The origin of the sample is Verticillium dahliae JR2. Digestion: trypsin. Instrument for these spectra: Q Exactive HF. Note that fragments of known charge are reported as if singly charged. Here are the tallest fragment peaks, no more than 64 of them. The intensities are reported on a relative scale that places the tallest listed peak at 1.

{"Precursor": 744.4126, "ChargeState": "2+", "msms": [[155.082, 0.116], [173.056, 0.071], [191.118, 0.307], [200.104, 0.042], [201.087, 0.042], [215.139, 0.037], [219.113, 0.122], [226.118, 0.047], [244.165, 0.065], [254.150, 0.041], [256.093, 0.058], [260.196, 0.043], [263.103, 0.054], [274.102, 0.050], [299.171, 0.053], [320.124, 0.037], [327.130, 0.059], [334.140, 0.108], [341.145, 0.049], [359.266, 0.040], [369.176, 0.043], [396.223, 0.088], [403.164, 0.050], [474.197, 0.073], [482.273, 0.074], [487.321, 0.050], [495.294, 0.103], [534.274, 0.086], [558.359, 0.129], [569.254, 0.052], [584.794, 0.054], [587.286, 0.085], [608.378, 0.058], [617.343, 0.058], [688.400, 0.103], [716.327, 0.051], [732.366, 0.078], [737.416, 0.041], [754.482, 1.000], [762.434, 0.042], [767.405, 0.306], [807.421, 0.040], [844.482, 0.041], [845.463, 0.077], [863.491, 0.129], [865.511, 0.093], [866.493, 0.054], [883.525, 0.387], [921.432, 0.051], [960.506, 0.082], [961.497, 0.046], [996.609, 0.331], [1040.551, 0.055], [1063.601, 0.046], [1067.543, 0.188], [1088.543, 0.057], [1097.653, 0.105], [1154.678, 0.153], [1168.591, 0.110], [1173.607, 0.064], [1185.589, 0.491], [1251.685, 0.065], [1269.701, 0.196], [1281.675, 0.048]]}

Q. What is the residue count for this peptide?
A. A total of 14 residues.

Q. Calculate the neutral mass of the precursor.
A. Computed: 1486.811 Da. Method: (m/z − 1.00728) × 2.

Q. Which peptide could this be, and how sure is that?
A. AFN[Deamidated]GTLEPVAQVLK 90%

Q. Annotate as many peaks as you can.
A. 173.056 internal-N[Deamidated]G, 191.118 a2, 200.104 internal-AQ, 215.139 internal-TL, 219.113 b2, 256.093 internal-N[Deamidated]GT-18, 260.196 y2, 263.103 internal-FN[Deamidated], 274.102 internal-N[Deamidated]GT, 299.171 internal-VAQ, 320.124 internal-FN[Deamidated]G, 334.140 b3, 359.266 y3, 396.223 internal-PVAQ, 474.197 b5-18, 487.321 y4, 495.294 internal-PVAQV, 558.359 y5, 587.286 b6-18, 608.378 internal-PVAQVL, 716.327 b7-18, 754.482 y7, 865.511 y8-18, 866.493 y8-17, 883.525 y8, 996.609 y9, 1097.653 y10, 1154.678 y11, 1251.685 y12-18, 1269.701 y12

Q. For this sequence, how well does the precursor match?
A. The m/z should be 744.4088 in theory, so the error is +5.0 ppm.